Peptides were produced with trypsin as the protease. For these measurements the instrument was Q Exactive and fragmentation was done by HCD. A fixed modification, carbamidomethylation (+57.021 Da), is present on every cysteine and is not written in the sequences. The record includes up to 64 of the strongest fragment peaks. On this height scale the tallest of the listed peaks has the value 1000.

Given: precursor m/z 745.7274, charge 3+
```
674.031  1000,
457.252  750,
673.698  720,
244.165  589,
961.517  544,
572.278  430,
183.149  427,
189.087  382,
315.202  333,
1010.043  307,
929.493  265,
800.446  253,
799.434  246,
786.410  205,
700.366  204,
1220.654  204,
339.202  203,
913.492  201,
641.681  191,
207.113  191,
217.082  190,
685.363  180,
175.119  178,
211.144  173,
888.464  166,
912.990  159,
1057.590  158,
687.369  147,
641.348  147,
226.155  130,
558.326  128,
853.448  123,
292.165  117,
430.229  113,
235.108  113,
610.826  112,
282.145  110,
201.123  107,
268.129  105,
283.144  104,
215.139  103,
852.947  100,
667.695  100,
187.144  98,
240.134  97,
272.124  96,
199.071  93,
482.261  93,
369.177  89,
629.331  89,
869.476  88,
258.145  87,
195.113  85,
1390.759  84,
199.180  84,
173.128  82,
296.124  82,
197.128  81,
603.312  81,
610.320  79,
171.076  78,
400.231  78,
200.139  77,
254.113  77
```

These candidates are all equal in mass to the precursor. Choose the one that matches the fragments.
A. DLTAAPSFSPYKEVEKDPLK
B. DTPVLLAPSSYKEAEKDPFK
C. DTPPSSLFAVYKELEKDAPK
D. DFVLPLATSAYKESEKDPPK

C fits best.

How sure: secure
Peaks accounted for:
189.087,a2
199.071,b2-18
217.082,b2
226.155,y2-18
244.165,y2
254.113,int(PSS-18)
272.124,int(PSS)
282.145,int(PPS)
296.124,b3-18
315.202,y3
369.177,int(PPSS)
430.229,y4
482.261,int(PPSSL)
558.326,y5
603.312,int(PSSLFA)
610.826,y10^2
629.331,int(PPSSLF)
641.348,y17^3
641.681,y17^3 iso1
673.698,y18^3
674.031,y18^3 iso1
687.369,y6
800.446,y7
869.476,y15^2
912.990,y16^2
913.492,y16^2 iso1
929.493,y8
961.517,y17^2
1010.043,y18^2
1057.590,y9
1220.654,y10
1390.759,y12